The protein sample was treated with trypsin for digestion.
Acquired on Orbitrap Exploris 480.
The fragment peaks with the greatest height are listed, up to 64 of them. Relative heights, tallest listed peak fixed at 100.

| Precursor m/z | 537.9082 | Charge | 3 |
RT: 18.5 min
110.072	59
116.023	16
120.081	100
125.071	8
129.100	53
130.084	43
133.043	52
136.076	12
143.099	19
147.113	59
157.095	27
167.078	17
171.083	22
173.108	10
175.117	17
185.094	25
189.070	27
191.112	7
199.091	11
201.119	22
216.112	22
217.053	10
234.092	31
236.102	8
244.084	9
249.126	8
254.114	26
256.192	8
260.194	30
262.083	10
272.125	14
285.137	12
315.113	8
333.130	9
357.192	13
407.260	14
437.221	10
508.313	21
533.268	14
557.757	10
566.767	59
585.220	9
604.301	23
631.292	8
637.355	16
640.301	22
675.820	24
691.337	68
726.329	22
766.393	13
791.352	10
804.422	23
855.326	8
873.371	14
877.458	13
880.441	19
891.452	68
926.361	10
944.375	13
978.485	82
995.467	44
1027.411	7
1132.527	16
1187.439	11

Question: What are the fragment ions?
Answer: 147.113 is y1 | 260.194 is y2 | 508.313 is y4 | 637.355 is y5 | 766.393 is y6 | 880.441 is y7 | 995.467 is y8 | 1132.527 is y9 | 566.767 is y9++ | 640.301 is y10++ | 675.820 is y11++ | 262.083 is b2 | 130.084 is y1-NH3 | 557.757 is y9-H2O++ | 631.292 is y10-H2O++ | 315.113 is b3-H2O | 1187.439 is b10-H2O | 133.043 is a1 | 234.092 is a2 | 249.126 is int TF | 285.137 is int FH | 110.072 is H immonium | 120.081 is F immonium

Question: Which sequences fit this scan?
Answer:
- C[+57.0215]TAFHDNEETFLK - confident

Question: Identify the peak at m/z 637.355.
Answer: That's y5 at m/z 637.355, in other words the last 5 residues (ETFLK), charge 1+.